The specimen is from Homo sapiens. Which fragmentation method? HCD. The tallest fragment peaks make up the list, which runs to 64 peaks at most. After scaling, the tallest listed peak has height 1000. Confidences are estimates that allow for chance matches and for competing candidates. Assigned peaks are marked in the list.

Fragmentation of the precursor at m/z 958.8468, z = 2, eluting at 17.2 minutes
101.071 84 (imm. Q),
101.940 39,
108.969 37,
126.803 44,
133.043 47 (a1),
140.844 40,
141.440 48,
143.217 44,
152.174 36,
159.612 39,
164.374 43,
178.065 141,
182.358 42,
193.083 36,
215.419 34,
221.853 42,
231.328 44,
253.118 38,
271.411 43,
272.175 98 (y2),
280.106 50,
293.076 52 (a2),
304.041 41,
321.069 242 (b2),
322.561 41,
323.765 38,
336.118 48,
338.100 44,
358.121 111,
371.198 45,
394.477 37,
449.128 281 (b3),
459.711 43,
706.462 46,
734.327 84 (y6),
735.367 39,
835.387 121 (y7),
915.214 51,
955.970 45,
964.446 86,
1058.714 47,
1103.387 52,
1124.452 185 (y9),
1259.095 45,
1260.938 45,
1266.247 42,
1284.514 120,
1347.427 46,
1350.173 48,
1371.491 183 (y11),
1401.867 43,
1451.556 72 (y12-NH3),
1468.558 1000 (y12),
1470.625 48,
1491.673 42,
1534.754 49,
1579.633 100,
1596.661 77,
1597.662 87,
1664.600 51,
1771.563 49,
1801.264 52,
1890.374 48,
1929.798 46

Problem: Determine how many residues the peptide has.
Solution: Residues: 15.

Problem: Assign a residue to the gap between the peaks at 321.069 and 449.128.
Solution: The residue mass of glutamine (Q) is 128.059, which matches the gap of 128.059.

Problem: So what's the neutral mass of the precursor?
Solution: First m/z − 1.00728, then × 2: 1915.679 Da.

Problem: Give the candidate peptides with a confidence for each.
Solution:
#1 C[+57.0215]C[+57.0215]QPSC[+57.0215]C[+57.0215]ETSSC[+57.0215]QPR (prob. 99%)